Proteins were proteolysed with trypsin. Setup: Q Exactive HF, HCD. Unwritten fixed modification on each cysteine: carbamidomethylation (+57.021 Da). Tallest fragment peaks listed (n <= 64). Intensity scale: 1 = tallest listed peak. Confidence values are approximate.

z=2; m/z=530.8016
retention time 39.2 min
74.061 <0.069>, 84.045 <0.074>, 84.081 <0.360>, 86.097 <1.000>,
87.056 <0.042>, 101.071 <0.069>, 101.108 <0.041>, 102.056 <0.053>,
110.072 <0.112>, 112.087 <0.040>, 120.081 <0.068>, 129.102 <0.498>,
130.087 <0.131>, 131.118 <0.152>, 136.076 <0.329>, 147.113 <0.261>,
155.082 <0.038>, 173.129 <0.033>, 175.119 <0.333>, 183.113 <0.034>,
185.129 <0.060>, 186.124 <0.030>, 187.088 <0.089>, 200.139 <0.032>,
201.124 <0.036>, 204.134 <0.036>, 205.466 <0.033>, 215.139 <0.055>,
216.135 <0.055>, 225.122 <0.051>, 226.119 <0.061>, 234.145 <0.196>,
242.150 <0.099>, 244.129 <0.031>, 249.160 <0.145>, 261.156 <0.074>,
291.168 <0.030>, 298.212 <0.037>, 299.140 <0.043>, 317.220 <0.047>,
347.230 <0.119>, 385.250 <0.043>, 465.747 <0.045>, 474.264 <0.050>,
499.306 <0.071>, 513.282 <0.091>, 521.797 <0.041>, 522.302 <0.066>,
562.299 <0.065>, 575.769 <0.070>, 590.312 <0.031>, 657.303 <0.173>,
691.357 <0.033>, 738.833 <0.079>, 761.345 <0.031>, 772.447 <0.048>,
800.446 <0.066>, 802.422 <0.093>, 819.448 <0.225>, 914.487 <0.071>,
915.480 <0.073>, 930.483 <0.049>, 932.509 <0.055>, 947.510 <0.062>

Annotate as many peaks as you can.
147.113 [y1], 261.156 [y2], 562.299 [y5], 819.448 [y7], 947.510 [y8], 242.150 [b2], 800.446 [b7], 914.487 [b8], 129.102 [y1-H2O], 130.087 [y1-NH3], 244.129 [y2-NH3], 802.422 [y7-NH3], 930.483 [y8-NH3], 465.747 [y8-NH3²⁺], 225.122 [b2-NH3], 772.447 [a7], 521.797 [precursor-H2O²⁺], 74.061 [immonium T], 84.045 [immonium Q-NH3], 84.081 [immonium K-NH3], 86.097 [immonium L/I], 87.056 [immonium N], 101.071 [immonium Q], 101.108 [immonium K], 112.087 [immonium R-NH3], 120.081 [immonium F]

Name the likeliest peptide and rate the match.
LQTRPGFNK
Estimated probability: 0.99

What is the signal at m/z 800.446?
The identity of the m/z 800.446 peak is b7: the first 7 residues (LQTRPGF), charge 1+.